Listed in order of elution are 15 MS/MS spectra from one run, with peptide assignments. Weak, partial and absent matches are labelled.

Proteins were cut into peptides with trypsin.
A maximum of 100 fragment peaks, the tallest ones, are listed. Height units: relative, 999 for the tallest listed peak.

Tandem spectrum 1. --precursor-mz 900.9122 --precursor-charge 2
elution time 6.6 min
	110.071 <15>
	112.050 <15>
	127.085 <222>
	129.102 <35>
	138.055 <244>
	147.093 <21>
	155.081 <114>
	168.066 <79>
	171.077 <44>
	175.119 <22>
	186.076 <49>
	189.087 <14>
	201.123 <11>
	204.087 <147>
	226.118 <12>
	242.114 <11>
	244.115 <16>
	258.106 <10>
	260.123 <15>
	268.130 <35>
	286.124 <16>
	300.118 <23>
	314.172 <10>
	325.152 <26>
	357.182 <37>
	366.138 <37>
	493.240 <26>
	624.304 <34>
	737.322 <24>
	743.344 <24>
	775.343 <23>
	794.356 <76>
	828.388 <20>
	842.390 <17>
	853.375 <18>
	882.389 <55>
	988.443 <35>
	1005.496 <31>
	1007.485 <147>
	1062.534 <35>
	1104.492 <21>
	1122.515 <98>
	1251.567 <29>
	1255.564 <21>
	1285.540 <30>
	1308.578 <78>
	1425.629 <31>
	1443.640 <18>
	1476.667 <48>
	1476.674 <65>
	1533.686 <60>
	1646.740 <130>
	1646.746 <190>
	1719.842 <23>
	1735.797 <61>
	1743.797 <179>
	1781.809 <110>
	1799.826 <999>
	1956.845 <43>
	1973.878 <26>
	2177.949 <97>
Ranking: no peptide assigned
Observed mass: 1799.810 Da

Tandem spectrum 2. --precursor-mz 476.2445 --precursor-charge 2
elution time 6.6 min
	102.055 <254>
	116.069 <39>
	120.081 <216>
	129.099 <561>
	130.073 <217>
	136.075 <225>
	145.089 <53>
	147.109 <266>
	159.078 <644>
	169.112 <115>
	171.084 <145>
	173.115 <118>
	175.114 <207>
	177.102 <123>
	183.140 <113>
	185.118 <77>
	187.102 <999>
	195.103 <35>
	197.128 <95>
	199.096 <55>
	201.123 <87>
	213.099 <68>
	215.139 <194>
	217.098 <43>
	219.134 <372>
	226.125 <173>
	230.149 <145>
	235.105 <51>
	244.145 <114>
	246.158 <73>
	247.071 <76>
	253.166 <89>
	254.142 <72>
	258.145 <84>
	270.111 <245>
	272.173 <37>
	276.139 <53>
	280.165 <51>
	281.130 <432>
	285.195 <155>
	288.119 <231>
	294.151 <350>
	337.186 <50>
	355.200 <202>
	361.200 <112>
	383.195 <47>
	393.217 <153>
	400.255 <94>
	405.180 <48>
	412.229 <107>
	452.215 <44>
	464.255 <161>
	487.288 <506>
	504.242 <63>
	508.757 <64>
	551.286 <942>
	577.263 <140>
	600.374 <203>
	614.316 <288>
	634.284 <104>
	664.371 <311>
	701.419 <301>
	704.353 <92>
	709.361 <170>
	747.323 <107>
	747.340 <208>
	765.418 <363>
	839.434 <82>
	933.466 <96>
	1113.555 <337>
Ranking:
1. GETLSAVM[+15.9949]K (99%)
Observed mass: 950.474 Da
Assignments:
- 294.15: y2 +M[+15.9949]K
- 393.22: y3 +V
- 464.26: y4 +A
- 551.29: y5 +S
- 664.37: y6 +L
- 765.42: y7 +T
- 288.12: b3 +GET
- 230.15: y2-CH4SO
- 276.14: y2-H2O
- 400.26: y4-CH4SO
- 487.29: y5-CH4SO
- 600.37: y6-CH4SO
- 701.42: y7-CH4SO
- 270.11: b3-H2O
- 383.20: b4-H2O
- 159.08: a2
- 258.15: int SAV
- 405.18: int SAVM[+15.9949]
- 102.06: Imm-E

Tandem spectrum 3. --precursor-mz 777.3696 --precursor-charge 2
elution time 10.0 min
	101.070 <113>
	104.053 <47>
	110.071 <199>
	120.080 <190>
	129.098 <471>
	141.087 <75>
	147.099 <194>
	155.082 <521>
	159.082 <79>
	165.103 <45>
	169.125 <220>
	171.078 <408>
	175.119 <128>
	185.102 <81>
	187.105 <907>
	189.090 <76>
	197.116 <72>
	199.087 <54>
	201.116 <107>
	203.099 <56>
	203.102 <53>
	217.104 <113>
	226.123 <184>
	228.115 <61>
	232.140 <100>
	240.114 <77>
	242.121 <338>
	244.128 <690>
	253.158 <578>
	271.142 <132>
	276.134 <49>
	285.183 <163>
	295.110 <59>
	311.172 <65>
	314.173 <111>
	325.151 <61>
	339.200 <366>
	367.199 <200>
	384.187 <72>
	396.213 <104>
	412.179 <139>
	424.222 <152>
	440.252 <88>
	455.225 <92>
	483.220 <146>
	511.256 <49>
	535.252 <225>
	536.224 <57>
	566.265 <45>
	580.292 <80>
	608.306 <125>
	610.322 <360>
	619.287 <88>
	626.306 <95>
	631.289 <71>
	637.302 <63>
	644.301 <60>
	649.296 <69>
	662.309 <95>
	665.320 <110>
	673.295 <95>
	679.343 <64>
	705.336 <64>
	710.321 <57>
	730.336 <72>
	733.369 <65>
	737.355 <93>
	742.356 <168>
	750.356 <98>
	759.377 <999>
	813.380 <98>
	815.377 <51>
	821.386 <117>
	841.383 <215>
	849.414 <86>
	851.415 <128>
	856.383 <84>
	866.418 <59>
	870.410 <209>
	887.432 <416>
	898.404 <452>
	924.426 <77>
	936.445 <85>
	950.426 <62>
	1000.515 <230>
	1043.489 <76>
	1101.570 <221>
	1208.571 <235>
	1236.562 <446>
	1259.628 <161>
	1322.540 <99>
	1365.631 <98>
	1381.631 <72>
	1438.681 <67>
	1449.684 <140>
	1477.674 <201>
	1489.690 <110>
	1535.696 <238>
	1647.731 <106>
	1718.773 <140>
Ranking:
1. MYGTTIQPSNTANR (98%)
Observed mass: 1552.725 Da
Assignments:
- 175.12: y1 +R
- 759.38: y7
- 887.43: y8 +Q
- 1000.52: y9 +I
- 1101.57: y10 +T
- 1259.63: y12 +GT
- 295.11: b2 +MY
- 644.30: y6-H2O
- 742.36: y7-NH3
- 870.41: y8-NH3
- 649.30: b6-H2O
- 101.07: Imm-Q
- 104.05: Imm-M

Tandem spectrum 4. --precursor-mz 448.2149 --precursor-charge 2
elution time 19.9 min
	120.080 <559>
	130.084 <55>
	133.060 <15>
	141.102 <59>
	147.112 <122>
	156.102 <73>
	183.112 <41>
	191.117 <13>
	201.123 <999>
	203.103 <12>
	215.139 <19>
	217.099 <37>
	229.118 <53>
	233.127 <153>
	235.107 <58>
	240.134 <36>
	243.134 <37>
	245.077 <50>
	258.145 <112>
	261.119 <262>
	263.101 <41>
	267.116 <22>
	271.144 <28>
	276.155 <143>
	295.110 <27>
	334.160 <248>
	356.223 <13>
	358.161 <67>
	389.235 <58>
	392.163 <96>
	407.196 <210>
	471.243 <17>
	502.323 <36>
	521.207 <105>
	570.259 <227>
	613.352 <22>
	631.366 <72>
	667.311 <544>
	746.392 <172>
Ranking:
1. DIPYMEK (90%)
Observed mass: 894.415 Da
Assignments:
- 147.11: y1 +K
- 276.16: y2 +E
- 407.20: y3 +M
- 570.26: y4 +Y
- 667.31: y5 +P
- 334.16: y5++
- 229.12: b2 +DI
- 258.15: y2-H2O
- 201.12: a2
- 267.12: int YM-CO
- 295.11: int YM
- 392.16: int PYM
- 521.21: int PYME

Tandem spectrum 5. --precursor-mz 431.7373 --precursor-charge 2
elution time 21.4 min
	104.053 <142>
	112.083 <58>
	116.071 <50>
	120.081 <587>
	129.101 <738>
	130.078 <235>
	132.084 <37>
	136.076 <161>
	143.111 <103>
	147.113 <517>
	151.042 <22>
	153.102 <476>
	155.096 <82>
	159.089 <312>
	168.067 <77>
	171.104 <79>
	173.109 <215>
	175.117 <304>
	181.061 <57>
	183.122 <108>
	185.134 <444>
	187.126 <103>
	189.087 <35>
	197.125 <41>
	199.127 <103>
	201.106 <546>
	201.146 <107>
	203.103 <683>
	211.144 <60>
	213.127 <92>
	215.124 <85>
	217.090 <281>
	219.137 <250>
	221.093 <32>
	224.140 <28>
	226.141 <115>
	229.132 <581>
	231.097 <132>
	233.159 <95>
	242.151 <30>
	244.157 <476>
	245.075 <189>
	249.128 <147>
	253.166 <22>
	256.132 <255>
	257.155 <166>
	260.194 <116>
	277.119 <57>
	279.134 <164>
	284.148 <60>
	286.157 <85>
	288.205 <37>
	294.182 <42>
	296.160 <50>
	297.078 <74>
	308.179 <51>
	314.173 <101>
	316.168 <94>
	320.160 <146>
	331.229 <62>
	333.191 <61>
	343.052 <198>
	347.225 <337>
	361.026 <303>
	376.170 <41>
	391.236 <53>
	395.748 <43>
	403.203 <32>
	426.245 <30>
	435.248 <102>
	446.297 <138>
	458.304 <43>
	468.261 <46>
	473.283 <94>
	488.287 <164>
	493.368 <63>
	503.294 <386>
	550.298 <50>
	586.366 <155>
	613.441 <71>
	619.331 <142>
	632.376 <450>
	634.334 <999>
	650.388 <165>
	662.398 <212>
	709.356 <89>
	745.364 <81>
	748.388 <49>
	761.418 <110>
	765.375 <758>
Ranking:
1. TEWVSIK (90%)
Observed mass: 861.460 Da
Assignments:
- 147.11: y1 +K
- 260.19: y2 +I
- 347.23: y3 +S
- 446.30: y4 +V
- 632.38: y5 +W
- 761.42: y6 +E
- 231.10: b2 +TE
- 129.10: y1-H2O
- 308.18: y5-NH3++
- 203.10: a2
- 159.09: Imm-W

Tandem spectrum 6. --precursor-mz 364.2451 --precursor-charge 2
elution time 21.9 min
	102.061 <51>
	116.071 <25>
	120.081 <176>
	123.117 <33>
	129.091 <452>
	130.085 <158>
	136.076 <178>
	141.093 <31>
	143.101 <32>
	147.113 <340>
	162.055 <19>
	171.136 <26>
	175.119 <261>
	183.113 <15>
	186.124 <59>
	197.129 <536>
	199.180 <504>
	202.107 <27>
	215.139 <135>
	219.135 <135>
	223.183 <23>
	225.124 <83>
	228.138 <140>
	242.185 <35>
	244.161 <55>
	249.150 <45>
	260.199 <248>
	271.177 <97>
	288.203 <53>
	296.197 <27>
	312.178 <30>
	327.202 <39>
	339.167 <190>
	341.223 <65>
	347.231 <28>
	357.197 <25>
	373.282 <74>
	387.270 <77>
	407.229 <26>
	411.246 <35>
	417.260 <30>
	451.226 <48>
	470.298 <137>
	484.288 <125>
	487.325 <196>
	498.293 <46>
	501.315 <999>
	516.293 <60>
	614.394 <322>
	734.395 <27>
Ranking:
1. ILGGVIR (25%)
2. LLGGVLR (25%)
3. LLGGVIR (25%)
These differ only by I and L, which have the same mass.
Observed mass: 726.476 Da
Assignments, assuming the first:
- 175.12: y1 +R
- 288.20: y2 +I
- 387.27: y3 +V
- 501.32: y5 +GG
- 614.39: y6 +L
- 341.22: b4
- 271.18: y2-NH3
- 484.29: y5-NH3
- 199.18: a2
- 327.20: int LGGV

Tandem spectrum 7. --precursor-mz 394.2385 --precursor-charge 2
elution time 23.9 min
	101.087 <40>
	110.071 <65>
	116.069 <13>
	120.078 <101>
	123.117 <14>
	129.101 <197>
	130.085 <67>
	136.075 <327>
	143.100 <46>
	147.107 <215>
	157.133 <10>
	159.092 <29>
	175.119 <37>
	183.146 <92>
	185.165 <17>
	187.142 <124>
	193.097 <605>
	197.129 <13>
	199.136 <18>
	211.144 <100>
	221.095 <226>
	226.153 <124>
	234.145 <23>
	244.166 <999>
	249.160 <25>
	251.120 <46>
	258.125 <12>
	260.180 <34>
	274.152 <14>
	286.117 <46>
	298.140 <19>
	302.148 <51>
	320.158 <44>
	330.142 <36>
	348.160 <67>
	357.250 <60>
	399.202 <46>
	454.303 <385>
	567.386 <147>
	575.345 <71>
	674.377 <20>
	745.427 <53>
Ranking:
1. GYIPLPK (75%)
Observed mass: 786.462 Da
Assignments:
- 244.17: y2 +PK
- 357.25: y3 +L
- 454.30: y4 +P
- 567.39: y5 +I
- 221.10: b2 +GY
- 129.10: y1-H2O
- 130.09: y1-NH3
- 226.15: y2-H2O
- 193.10: a2
- 211.14: int IP
- 136.08: Imm-Y

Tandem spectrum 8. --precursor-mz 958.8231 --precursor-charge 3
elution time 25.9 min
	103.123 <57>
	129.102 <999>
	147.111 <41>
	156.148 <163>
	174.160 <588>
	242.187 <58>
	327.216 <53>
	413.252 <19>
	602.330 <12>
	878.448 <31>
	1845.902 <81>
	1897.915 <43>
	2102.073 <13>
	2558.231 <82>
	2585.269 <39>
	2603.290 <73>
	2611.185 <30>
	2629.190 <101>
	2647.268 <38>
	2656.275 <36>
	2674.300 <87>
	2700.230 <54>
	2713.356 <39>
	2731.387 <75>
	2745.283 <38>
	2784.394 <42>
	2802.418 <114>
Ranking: unknown
Observed mass: 2873.447 Da

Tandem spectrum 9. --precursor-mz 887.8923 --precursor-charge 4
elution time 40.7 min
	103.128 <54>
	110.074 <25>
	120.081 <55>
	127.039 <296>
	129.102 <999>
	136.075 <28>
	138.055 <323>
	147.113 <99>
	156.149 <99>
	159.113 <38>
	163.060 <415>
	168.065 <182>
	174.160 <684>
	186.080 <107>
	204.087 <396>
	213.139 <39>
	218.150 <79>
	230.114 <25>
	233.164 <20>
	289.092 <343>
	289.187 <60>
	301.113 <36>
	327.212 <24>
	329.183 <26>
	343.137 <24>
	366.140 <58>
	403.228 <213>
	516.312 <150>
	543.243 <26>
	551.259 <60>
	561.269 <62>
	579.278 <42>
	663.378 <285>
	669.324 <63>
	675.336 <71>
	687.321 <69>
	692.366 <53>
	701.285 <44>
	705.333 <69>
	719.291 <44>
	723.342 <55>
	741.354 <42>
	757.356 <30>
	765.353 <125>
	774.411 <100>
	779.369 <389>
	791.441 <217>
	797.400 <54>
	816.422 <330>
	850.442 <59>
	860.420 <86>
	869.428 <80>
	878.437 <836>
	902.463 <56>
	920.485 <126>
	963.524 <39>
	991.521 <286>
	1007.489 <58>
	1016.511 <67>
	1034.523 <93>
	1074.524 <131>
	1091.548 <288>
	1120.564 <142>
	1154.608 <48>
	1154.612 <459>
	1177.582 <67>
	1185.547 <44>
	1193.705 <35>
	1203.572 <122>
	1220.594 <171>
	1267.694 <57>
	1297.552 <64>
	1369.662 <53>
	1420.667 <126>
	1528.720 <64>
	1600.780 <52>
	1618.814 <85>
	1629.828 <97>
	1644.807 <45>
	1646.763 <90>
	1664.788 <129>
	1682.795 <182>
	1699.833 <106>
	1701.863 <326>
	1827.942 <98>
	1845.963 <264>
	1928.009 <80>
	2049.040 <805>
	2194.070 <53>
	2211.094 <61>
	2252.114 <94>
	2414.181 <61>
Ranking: not identified
Observed mass: 3547.540 Da

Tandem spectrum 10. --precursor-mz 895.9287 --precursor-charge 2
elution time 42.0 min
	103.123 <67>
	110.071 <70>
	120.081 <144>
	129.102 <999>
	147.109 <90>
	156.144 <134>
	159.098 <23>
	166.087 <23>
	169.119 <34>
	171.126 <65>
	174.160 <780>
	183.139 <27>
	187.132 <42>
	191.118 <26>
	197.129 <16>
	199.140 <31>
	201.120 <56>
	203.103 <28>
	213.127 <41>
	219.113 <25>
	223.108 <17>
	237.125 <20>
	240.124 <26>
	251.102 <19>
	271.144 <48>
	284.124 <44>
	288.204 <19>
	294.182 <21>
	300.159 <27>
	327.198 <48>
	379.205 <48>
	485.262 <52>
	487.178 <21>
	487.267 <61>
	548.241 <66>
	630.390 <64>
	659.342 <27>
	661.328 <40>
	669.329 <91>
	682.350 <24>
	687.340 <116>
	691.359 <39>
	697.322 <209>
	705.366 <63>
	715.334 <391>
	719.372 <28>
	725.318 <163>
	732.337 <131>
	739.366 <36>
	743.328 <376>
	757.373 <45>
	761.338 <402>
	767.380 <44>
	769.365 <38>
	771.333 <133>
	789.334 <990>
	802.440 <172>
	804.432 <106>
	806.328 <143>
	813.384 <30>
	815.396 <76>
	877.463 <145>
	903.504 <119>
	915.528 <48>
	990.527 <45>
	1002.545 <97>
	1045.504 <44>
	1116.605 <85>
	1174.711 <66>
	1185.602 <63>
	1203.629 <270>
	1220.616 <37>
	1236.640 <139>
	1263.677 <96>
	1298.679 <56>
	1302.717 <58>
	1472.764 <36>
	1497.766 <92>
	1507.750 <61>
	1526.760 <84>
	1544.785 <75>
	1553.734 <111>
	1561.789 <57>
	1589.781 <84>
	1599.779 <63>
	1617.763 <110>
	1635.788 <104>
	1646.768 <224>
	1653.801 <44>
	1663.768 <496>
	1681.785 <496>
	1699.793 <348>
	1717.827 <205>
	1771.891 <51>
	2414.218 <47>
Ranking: no confident match
Observed mass: 1789.843 Da

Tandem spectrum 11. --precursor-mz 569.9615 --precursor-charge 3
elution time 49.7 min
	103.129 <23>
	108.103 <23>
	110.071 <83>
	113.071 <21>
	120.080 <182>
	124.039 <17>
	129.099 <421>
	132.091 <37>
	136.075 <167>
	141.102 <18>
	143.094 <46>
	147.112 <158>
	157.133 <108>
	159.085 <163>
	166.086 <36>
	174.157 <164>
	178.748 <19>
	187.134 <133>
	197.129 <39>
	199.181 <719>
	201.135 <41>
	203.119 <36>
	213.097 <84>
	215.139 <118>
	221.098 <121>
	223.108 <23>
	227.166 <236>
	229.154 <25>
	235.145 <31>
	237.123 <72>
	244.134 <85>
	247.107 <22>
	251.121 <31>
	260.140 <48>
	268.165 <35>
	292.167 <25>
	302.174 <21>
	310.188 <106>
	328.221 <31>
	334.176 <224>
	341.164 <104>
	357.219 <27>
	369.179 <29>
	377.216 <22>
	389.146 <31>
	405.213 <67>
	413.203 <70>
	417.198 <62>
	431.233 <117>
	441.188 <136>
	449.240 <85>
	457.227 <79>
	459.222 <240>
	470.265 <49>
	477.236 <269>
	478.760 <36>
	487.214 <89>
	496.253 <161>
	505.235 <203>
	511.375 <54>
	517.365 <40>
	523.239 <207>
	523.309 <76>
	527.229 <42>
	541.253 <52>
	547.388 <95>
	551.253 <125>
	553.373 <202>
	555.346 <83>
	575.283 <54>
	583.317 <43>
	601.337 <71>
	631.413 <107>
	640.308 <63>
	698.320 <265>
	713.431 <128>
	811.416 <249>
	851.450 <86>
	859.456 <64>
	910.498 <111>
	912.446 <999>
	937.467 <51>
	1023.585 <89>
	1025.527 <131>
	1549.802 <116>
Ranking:
1. ASPDQWLVLDHLADK (75%)
Observed mass: 1706.863 Da
Assignments:
- 147.11: y1 +K
- 583.32: y5
- 292.17: y5++
- 811.42: y7 +LD
- 910.50: y8 +V
- 1023.59: y9 +L
- 1549.80: y13
- 244.13: y2-H2O
- 341.16: y6-NH3++
- 110.07: Imm-H

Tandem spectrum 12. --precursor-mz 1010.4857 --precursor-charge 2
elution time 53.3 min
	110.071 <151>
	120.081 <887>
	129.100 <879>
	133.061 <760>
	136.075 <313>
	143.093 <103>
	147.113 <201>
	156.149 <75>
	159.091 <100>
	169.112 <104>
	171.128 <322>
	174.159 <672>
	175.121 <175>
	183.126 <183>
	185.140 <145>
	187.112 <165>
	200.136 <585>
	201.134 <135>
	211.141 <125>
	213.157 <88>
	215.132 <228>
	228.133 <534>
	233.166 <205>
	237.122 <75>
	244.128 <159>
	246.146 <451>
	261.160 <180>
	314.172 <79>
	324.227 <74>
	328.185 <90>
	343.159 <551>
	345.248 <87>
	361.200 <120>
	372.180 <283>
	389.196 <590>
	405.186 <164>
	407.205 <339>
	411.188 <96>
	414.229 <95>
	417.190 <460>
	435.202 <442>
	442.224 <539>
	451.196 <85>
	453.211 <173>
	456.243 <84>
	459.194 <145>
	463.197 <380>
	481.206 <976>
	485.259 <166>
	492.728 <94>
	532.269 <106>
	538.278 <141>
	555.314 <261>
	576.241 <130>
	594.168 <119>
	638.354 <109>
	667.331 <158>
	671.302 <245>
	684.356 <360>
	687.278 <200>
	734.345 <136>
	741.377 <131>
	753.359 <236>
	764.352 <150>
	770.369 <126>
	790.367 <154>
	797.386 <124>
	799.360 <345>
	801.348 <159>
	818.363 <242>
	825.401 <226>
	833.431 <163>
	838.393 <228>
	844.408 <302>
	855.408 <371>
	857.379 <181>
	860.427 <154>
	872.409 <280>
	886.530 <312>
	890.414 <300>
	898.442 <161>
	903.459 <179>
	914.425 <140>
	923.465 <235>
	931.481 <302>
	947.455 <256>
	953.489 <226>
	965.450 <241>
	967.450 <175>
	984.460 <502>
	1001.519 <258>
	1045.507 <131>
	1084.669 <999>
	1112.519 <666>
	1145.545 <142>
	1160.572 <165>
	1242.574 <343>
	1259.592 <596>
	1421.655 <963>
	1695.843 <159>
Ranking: unassigned
Observed mass: 2018.957 Da

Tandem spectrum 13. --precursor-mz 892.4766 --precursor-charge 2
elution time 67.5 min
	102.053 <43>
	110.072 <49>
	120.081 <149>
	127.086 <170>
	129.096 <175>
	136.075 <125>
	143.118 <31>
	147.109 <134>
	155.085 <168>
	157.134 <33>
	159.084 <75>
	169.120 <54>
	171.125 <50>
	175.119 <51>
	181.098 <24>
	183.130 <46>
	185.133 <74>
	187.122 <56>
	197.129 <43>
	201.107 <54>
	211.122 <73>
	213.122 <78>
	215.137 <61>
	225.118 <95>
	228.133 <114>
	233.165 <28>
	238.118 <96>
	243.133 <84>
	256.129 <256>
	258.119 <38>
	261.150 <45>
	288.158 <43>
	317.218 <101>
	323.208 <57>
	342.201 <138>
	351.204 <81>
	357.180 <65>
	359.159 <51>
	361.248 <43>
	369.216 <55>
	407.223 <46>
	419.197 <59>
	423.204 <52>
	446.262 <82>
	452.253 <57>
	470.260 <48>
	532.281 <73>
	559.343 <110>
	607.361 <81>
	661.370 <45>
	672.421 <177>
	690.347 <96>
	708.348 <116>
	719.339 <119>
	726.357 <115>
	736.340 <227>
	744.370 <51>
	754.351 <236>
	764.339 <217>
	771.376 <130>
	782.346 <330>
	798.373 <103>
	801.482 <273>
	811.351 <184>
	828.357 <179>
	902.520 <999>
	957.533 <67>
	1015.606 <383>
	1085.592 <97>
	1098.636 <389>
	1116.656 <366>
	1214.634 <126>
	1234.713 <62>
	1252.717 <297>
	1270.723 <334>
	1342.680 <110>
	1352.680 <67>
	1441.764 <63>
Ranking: unknown
Observed mass: 1782.939 Da

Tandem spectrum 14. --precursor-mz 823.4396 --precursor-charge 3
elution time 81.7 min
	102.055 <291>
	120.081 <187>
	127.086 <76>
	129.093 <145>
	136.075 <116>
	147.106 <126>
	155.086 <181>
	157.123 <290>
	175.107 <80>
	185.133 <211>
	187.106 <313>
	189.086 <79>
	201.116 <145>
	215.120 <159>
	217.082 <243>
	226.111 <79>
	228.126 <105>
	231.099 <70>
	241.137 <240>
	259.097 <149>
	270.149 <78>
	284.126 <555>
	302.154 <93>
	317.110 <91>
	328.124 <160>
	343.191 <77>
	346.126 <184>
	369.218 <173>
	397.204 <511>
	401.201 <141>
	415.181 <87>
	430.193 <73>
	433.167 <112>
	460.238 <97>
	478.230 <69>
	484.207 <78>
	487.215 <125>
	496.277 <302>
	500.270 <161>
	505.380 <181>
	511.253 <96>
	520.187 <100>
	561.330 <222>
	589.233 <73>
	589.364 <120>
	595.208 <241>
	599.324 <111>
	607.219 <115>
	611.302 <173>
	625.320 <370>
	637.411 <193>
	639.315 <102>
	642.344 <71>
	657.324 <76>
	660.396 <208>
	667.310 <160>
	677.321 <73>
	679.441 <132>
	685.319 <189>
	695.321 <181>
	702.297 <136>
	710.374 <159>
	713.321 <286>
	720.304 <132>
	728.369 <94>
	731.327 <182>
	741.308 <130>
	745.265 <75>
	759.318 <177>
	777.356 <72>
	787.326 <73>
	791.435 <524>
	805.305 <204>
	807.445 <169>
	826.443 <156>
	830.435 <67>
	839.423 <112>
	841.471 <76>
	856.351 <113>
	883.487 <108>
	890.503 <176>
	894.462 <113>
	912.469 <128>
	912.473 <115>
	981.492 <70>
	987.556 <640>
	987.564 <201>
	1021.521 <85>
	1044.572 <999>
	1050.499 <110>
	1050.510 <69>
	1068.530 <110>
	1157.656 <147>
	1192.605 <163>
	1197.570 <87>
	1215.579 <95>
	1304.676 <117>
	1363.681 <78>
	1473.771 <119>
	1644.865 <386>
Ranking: none found
Observed mass: 2467.297 Da
Several fragments fit a peptide of similar m/z: AITDVVNIGIGGSDLGPVMVTEALK, 3+, precursor 823.78. Ions: b4 401.20, b5 500.27, y6 660.40, y7 791.44, b9 883.49, y8 890.50, y9 987.56, y10 1044.57, y11 1157.66, y15 1473.77

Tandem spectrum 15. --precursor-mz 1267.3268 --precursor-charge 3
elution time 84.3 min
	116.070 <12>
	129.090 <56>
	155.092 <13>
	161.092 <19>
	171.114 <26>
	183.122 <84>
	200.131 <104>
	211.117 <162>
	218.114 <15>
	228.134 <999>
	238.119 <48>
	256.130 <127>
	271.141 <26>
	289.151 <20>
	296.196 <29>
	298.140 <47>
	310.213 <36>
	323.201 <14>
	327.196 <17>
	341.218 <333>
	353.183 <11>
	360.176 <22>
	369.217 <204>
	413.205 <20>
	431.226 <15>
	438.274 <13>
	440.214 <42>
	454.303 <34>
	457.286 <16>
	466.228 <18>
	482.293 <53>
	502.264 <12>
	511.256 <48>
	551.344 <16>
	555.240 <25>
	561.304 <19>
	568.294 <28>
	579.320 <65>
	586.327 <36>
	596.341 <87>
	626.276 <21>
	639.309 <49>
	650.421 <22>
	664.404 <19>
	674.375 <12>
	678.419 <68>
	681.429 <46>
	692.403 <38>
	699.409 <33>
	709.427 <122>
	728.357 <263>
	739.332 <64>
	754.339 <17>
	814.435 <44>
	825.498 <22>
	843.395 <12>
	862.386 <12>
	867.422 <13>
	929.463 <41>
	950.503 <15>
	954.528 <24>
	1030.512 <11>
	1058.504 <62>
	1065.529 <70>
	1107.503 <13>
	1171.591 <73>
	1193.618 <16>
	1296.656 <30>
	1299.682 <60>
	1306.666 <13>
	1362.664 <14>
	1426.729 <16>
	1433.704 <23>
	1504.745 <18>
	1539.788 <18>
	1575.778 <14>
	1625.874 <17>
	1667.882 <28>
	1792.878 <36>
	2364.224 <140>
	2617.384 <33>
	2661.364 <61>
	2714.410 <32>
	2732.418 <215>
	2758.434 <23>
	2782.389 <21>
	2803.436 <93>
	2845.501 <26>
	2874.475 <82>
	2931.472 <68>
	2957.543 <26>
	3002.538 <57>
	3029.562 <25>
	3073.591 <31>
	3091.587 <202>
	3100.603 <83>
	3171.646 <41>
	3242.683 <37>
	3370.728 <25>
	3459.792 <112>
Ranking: unidentified
Observed mass: 3798.959 Da